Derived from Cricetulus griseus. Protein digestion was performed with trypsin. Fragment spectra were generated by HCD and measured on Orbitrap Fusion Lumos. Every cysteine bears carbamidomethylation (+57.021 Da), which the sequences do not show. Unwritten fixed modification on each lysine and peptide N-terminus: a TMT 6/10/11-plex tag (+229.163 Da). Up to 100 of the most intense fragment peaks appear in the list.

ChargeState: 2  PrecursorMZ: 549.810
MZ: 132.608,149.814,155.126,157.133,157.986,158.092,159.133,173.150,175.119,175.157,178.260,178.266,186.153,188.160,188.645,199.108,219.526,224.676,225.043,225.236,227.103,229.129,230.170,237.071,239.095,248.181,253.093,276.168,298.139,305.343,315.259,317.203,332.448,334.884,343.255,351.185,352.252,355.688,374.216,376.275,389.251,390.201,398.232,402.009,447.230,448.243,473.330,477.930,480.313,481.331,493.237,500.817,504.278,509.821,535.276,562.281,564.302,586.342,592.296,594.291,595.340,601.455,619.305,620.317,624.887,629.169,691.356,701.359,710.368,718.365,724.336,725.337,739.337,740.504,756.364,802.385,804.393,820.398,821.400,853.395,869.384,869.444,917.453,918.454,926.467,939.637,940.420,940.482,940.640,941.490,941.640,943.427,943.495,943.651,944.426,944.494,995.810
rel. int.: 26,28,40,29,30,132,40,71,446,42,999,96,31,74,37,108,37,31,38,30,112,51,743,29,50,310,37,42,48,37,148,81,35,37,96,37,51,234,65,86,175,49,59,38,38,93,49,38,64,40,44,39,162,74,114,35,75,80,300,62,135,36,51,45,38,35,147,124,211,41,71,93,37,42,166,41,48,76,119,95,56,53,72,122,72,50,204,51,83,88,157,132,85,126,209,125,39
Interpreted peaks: 175.119 y1 +R, 276.168 y2 +T, 389.251 y3 +L, 504.278 y4 +D, 619.305 y5 +D, 756.364 y6 +H, 343.255 b1 +I, 480.313 b2 +H, 595.340 b3 +D, 710.368 b4 +D, 355.688 b4++, 158.092 y1-NH3, 739.337 y6-NH3, 315.259 a1, 230.170 tag ion
Peptide call: IHDDLTR [99%]
Modified residues: only the fixed ones; Formula: C44[13C]4H80N13[15N]O15; Monoisotopic mass: 1097.6032 Da; Share of listed intensity explained: 29%; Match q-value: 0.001; Order taken from the database: none